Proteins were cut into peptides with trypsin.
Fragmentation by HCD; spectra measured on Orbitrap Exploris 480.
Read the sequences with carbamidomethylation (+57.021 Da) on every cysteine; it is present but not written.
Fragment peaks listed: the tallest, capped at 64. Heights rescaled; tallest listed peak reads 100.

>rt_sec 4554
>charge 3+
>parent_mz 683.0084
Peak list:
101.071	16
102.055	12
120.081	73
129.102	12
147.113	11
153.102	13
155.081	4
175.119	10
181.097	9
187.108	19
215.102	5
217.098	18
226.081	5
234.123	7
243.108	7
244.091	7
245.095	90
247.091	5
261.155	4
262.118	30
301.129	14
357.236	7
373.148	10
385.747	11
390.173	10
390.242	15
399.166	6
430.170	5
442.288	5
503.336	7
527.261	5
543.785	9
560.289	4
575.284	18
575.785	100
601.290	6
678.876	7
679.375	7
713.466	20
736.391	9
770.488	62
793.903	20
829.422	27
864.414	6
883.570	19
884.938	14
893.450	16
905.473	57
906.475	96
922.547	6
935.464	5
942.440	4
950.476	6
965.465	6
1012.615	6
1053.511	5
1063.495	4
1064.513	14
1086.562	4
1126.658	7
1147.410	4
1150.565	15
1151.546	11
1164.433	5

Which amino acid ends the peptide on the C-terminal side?
R (arginine).

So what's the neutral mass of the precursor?
It comes to 2046.003 Da, via (m/z − 1.00728) × 3.

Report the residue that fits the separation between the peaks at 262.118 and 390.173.
The peaks are 128.055 apart, matching glutamine (Q) with residue mass 128.059.

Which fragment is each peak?
y1 +R (175.119), y3 +SK (390.242), y6 +PLI (713.466), y6++ (357.236), y7 +G (770.488), y7++ (385.747), y8 +I (883.570), y8++ (442.288), y9 +E (1012.615), y10 +N (1126.658), y12++ +TE (678.876), y13++ +D (736.391), y14++ +D (793.903), y15++ +A (829.422), y16++ +Q (893.450), y17++ +N (950.476), b2 +FN (262.118), b3 +Q (390.173), b10 (1164.433), y16-NH3++ (884.938), b2-NH3 (245.095), b3-NH3 (373.148), b10-NH3 (1147.410), a2 (234.123), internal GP (155.081), internal EN-H2O (226.081), internal NQ (243.108), internal EN (244.091), imm(Q) (101.071), imm(E) (102.055), imm(F) (120.081), y12++ isotope (679.375)

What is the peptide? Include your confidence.
FNQADDTENEIGPLISKR
Estimated confidence: secure

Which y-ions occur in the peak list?
y1, y3, y6, y7, y8, y9, y10, y12, y13, y14, y15, y16 and y17.

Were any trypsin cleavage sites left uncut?
Total missed: 1 (after K17).

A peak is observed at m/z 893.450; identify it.
What appears at m/z 893.450 is y16++, namely the last 16 residues (QADDTENEIGPLISKR), charge 2+.